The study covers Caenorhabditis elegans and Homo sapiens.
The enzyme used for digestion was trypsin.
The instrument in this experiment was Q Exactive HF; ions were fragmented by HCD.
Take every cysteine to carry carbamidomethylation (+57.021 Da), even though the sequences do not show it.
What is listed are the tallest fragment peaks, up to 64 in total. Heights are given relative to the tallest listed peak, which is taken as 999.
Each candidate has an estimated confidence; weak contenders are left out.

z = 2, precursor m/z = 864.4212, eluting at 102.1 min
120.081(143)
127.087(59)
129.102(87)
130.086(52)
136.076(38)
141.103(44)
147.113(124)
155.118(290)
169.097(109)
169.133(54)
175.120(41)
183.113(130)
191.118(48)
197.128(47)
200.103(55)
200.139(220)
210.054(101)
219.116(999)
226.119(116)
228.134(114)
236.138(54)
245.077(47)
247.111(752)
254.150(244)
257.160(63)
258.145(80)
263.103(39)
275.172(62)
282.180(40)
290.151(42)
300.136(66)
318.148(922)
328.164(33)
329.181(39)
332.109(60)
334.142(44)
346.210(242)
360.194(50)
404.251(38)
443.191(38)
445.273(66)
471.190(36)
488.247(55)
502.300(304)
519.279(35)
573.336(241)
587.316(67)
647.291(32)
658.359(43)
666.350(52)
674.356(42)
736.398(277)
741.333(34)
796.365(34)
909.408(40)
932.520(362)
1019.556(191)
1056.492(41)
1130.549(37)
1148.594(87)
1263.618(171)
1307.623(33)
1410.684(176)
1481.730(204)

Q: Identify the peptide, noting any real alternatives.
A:
1. M(+15.99)VAFDESPVYAGVAQK (near certain)

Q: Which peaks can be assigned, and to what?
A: 147.113 = y1; 275.172 = y2; 346.210 = y3; 445.273 = y4; 502.300 = y5; 573.336 = y6; 736.398 = y7; 932.520 = y9; 1019.556 = y10; 1148.594 = y11; 1263.618 = y12; 1410.684 = y13; 1481.730 = y14; 247.111 = b2; 318.148 = b3; 129.102 = y1-H2O; 130.086 = y1-NH3; 257.160 = y2-H2O; 258.145 = y2-NH3; 329.181 = y3-NH3; 183.113 = b2-CH4SO; 254.150 = b3-CH4SO; 300.136 = b3-H2O; 219.116 = a2; 290.151 = a3; 169.133 = int PV-CO; 197.128 = int PV; 200.103 = int AQ; 228.134 = int AGV; 245.077 = int DE; 263.103 = int FD; 332.109 = int DES; 334.142 = int AFD; 360.194 = int PVY; 488.247 = int PVYAG; 587.316 = int PVYAGV; 120.081 = immonium F; 136.076 = immonium Y

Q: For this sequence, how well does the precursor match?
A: The m/z should be 864.4191 in theory, so the error is +2.4 ppm.

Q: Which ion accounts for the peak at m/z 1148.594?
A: m/z 1148.594 is due to y11, that is, the last 11 residues (ESPVYAGVAQK), charge 1+.

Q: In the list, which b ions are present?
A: b2 and b3.

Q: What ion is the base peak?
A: m/z 219.116 corresponds to a2, i.e. the first 2 residues (MV), charge 1+, minus CO.